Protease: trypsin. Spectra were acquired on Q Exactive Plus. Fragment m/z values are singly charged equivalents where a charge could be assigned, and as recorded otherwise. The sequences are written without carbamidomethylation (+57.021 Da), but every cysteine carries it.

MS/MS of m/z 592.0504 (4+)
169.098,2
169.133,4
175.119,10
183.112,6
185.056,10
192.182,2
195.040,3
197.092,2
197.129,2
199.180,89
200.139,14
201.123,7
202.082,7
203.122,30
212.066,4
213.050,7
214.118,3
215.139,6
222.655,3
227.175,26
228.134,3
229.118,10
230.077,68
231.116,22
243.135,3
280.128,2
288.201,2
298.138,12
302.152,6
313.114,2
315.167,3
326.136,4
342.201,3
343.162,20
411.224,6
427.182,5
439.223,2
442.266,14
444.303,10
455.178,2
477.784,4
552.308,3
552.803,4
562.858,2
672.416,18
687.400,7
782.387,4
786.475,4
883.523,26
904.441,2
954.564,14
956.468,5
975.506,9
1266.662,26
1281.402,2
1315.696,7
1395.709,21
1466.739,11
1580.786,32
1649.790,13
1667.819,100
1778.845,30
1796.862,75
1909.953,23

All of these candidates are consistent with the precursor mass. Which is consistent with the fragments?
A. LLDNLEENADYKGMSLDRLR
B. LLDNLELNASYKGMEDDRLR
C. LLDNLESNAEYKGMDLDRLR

Candidate C: LLDNLESNAEYKGMDLDRLR.

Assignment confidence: 0.99
Ion assignments:
  175.119 y1
  288.201 y2
  444.303 y3
  222.655 y3++
  672.416 y5
  975.506 y8
  552.308 y9++
  1266.662 y10
  1395.709 y11
  1466.739 y12
  1580.786 y13
  1667.819 y14
  1796.862 y15
  1909.953 y16
  227.175 b2
  342.201 b3
  782.387 y13-NH3++
  1649.790 y14-H2O
  1778.845 y15-H2O
  439.223 b4-NH3
  199.180 a2
  200.139 int. NL-CO
  201.123 int. LD-CO
  202.082 int. SN
  215.139 int. LE-CO
  228.134 int. NL
  229.118 int. LD
  230.077 int. DN
  243.135 int. LE
  343.162 int. LDN